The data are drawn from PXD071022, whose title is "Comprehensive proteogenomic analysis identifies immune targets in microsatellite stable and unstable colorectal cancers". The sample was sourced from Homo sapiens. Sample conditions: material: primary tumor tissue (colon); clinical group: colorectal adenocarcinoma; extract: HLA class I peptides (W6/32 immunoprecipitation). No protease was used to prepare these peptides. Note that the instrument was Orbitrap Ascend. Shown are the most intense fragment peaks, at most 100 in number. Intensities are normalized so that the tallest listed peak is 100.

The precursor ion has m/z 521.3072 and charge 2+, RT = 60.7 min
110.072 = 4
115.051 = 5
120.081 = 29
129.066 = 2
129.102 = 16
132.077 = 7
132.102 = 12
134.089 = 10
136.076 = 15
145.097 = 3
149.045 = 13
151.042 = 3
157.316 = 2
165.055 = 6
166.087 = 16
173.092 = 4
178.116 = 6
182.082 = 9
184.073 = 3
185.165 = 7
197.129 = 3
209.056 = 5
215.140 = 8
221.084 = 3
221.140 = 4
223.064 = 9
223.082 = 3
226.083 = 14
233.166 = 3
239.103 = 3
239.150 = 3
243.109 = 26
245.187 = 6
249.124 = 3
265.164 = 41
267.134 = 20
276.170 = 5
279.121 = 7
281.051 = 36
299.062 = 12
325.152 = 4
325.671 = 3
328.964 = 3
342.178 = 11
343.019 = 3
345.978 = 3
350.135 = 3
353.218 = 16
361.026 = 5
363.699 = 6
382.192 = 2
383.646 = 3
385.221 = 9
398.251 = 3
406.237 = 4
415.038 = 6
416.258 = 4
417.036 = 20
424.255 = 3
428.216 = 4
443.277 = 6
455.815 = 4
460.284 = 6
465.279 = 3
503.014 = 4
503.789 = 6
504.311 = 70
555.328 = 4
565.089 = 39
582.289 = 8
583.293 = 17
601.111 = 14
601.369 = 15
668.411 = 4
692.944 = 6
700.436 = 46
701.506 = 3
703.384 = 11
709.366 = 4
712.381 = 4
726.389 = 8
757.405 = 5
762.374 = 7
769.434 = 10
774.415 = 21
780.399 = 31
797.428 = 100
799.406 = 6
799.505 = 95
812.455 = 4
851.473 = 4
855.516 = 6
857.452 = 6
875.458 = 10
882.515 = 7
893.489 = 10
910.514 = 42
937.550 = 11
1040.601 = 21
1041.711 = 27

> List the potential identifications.
NQVVREAIL, confident

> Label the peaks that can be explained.
132.102 [y_1+]; 245.187 [y_2+]; 601.369 [y_5+]; 700.436 [y_6+]; 799.505 [y_7+]; 243.109 [b_2+]; 342.178 [b_3+]; 726.389 [b_6+]; 363.699 [b_6++]; 797.428 [b_7+]; 910.514 [b_8+]; 226.083 [b_2-NH3+]; 325.152 [b_3-NH3+]; 709.366 [b_6-NH3+]; 780.399 [b_7-NH3+]; 893.489 [b_8-NH3+]; 769.434 [a_7+]; 882.515 [a_8+]; 385.221 [internal-VRE]